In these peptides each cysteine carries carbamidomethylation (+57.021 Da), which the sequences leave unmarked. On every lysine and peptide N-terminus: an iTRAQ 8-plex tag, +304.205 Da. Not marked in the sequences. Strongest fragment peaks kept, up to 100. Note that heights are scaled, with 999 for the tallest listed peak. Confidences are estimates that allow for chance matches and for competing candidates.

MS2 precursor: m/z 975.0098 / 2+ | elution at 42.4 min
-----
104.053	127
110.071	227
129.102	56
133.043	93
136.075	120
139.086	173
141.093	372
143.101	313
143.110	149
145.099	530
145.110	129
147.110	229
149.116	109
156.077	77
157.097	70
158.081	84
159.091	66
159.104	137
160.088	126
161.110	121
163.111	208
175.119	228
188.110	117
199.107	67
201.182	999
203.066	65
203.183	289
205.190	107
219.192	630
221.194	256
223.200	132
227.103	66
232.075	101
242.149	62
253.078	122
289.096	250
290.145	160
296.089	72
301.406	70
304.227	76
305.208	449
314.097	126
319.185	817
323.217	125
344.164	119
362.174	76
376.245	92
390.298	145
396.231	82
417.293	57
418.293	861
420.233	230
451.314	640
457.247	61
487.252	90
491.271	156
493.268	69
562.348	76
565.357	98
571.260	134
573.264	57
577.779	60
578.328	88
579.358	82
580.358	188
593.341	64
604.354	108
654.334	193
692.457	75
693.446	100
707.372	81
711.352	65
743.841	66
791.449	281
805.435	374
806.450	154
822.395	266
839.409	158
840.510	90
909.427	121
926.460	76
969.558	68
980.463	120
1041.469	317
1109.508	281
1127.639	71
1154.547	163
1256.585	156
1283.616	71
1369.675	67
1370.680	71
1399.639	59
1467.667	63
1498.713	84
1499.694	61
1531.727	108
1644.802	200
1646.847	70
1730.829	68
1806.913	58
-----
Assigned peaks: 451.314 = y1; 580.358 = y2; 693.446 = y3; 840.510 = y4; 969.558 = y5; 1127.639 = y7; 1531.727 = y10; 418.293 = b1; 578.328 = b2; 707.372 = b3; 822.395 = b4; 909.427 = b5; 980.463 = b6; 1109.508 = b7; 1256.585 = b8; 1369.675 = b9; 1498.713 = b10; 562.348 = y2-H2O; 390.298 = a1; 133.043 = imm C(cam); 1370.680 = b9 iso1
Match: ICEDSAEFLEK [99%]
Modified residues: only the fixed ones; Molecular formula: C71[13C]14H137N19[15N]2O28S; Error: -1.2 ppm; Backbone bonds with an ion: 10 of 10; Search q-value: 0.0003; Source protein: Transportin-1 (C7M84_005641, A0A423THF9); Residues: 211-221; Species: Penaeus vannamei; Neutral mass: 1948.005 Da; Order taken from the database: none

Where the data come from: The origin of the sample is Penaeus vannamei. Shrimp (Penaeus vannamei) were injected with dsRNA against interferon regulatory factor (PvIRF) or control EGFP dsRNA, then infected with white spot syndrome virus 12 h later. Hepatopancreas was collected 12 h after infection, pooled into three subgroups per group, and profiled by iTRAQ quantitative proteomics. Conditions of this sample: material: hepatopancreas; treatment: white spot syndrome virus infection; time: 12 h post infection. Protein cleavage by trypsin. The spectra were recorded on Q Exactive HF.